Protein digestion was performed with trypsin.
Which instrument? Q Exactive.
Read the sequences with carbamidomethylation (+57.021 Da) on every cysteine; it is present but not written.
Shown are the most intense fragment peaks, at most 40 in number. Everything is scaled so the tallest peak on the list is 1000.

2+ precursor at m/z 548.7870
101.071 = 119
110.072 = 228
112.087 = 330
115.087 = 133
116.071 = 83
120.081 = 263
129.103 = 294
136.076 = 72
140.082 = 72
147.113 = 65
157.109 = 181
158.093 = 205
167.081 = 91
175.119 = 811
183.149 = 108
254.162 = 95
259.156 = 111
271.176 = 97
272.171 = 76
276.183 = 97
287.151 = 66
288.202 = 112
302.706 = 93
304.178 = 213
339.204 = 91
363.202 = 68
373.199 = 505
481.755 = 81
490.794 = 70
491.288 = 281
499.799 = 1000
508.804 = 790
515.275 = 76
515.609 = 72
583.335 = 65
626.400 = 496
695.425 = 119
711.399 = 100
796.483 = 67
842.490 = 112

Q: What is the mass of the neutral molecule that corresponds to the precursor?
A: The value is 1095.559 Da, the product of (m/z − 1.00728) and 2.

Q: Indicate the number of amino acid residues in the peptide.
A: It contains 8 residues.

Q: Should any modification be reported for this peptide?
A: Yes, specifically phosphorylation on S3.

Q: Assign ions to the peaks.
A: y1 +R at 175.119; y2 +I at 288.202; y5 +PIQ at 626.400; b2 +RF at 304.178; y1-H2O at 157.109; y1-NH3 at 158.093; y2-NH3 at 271.176; y6-H3PO4 at 695.425; y7-H3PO4 at 842.490; b2-NH3 at 287.151; b3-H3PO4 at 373.199; b5-H3PO4 at 583.335; b6-H3PO4 at 711.399; a2 at 276.183; p-H3PO4^2+ at 499.799; int. PIQ at 339.204; Q immonium at 101.071; R-NH3 immonium at 112.087; F immonium at 120.081

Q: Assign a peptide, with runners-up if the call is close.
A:
* RFS[+79.9663]PIQIR: very high, 99%